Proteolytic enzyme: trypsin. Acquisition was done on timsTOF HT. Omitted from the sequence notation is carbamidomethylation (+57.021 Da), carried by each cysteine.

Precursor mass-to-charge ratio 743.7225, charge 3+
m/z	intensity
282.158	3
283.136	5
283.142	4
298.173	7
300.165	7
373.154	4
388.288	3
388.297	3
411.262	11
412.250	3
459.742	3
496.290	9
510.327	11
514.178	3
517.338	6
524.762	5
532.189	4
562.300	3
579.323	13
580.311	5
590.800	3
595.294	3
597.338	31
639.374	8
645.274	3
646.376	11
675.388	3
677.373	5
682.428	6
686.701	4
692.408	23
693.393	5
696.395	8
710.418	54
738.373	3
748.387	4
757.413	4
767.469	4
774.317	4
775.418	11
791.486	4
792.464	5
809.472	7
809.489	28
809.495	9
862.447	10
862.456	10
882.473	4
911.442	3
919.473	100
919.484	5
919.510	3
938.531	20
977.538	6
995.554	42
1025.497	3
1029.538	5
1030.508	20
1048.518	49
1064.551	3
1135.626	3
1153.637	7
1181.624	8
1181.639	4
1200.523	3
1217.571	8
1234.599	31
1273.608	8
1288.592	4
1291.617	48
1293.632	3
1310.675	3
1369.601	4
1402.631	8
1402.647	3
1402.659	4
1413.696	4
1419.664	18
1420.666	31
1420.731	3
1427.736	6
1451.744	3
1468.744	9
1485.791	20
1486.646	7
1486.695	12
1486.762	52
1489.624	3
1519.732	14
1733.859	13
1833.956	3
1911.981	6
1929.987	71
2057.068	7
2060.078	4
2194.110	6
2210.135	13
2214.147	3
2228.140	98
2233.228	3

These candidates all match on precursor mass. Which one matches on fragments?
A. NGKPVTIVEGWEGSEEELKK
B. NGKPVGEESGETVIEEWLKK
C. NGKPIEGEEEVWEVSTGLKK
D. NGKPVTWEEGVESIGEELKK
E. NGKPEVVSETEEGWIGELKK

Candidate A, NGKPVTIVEGWEGSEEELKK. Matched b and y ions: 24 for A, 6 for B, 4 for C, 9 for D and 5 for E.

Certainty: 0.99
Assignments: {"388.288": "y3", "517.338": "y4", "646.376": "y5", "775.418": "y6", "862.456": "y7", "919.473": "y8", "1048.518": "y9", "524.762": "y9²⁺", "1234.599": "y10", "1291.617": "y11", "1420.666": "y12", "1519.732": "y13", "1733.859": "y15", "1929.987": "y17", "1029.538": "y18²⁺", "686.701": "y18³⁺", "300.165": "b3", "496.290": "b5", "597.338": "b6", "710.418": "b7", "809.489": "b8", "938.531": "b9", "995.554": "b10", "1181.624": "b11", "1310.675": "b12", "757.413": "y6-H2O", "1030.508": "y9-H2O", "1217.571": "y10-NH3", "1273.608": "y11-H2O", "1402.647": "y12-H2O", "1911.981": "y17-H2O", "282.158": "b3-H2O", "283.142": "b3-NH3", "579.323": "b6-H2O", "580.311": "b6-NH3", "692.408": "b7-H2O", "693.393": "b7-NH3", "791.486": "b8-H2O", "792.464": "b8-NH3", "977.538": "b10-H2O", "1293.632": "b12-NH3", "682.428": "a7", "1153.637": "a11", "373.154": "internal-EGW", "411.262": "internal-PVTI", "510.327": "internal-PVTIV", "639.374": "internal-PVTIVE"}